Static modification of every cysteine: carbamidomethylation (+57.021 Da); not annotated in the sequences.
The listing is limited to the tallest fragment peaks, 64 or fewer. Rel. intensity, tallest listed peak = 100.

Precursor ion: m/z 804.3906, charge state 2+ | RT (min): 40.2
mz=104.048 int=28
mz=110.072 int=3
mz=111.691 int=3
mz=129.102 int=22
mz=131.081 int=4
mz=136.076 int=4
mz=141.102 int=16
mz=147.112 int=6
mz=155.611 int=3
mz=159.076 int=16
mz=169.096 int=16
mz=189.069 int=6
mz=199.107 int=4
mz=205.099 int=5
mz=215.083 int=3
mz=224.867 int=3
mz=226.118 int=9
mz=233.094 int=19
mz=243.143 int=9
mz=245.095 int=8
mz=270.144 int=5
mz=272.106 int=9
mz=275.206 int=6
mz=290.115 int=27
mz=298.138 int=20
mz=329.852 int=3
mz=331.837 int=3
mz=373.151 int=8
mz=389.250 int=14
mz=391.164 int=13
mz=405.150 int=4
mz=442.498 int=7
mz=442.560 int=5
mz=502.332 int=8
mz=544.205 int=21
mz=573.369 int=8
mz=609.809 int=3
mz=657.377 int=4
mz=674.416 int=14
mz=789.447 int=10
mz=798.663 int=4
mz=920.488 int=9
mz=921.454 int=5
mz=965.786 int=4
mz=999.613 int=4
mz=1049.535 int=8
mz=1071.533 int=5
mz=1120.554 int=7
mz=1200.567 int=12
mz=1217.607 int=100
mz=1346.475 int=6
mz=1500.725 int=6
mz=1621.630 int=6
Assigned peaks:
  147.112 y1 +K
  275.206 y2 +K
  389.250 y3 +N
  502.332 y4 +L
  573.369 y5 +A
  674.416 y6 +T
  789.447 y7 +D
  920.488 y8 +M
  1049.535 y9 +E
  1120.554 y10 +A
  1217.607 y11 +P
  159.076 b2 +TG
  290.115 b3 +M
  391.164 b4 +T
  129.102 y1-18
  272.106 b3-18
  373.151 b4-18
  131.081 a2
  141.102 internal PA-28
  169.096 internal PA
  189.069 internal GM
  199.107 internal TP
  205.099 internal MT-28
  215.083 internal MT-18
  233.094 internal MT
  243.143 internal NK
  270.144 internal TPA
  298.138 internal PAE
  544.205 internal PAEMD
Best candidate: TGMTPAEMDTALNKK
Confidence in the match: very high
Runners-up: n/a
Mass error: -1.8 ppm
Intensity explained: 74%
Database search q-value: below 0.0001
Protein match: Acetate kinase (ackA, A0AA87TG05)
Residues: 257-271
Residues whose order the peaks leave open: T1-G2

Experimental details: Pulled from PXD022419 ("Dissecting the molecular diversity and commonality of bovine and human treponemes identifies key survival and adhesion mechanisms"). Sample conditions: material: cell pellet. Proteins were digested with trypsin. Source instrument: Q Exactive.